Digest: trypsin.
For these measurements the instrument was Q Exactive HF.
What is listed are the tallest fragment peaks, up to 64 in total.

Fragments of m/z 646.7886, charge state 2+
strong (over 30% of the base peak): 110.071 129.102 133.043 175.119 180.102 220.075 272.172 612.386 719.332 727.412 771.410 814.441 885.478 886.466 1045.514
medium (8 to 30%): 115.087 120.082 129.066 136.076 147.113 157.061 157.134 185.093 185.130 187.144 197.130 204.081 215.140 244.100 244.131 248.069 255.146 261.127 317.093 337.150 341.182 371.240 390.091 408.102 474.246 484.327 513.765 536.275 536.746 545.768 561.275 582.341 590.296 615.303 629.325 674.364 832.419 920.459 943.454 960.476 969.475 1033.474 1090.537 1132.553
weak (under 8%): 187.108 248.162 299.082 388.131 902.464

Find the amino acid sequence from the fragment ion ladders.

The precursor is at m/z 646.7886, its charge is 2+, and its neutral mass is 1291.563 Da.

y series, read from the C-terminus, starting from water plus a proton (19.018):
y1 175.119: +156.101 = R
y2 272.172: +97.053 = P
y3 371.240: +99.068 = V
y4 484.327: +113.087 = L/I
y 612.386: +128.059 = a gap consistent with Q, or A + G
y 727.412: +115.026 = D
y 814.441: +87.029 = S
y 885.478: +71.037 = A
y 1045.514: +160.036 = C(+57.02)
y 1132.553: +87.039 = S
Gap between the last y ion and the whole peptide (MH+): 160.02 = C(+57.02)

b ladder, starting at 1.007 for a proton, read from the N-terminus:
b2 248.069: +247.062 = a gap consistent with C(+57.02) + S
b3 408.102: +160.033 = C(+57.02)

From these steps alone: C[+57.0215]SC[+57.0215]ASD<128.059>LVPR. I and L are not distinguished.

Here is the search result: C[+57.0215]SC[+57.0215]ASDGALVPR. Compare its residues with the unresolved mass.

Gap 128.059 -> GA (128.059)
Peptide mass: 1291.565 Da (calculated).

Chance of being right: 99%
Annotated peaks: 129.066 -> int. GA, 133.043 -> a1, 157.134 -> int. AL-CO, 175.119 -> y1, 185.130 -> int. AL, 197.130 -> int. VP, 220.075 -> a2, 248.069 -> b2, 255.146 -> y2-NH3, 272.172 -> y2, 371.240 -> y3, 390.091 -> b3-H2O, 408.102 -> b3, 484.327 -> y4, 612.386 -> y6, 727.412 -> y7, 814.441 -> y8, 885.478 -> y9, 1045.514 -> y10, 1132.553 -> y11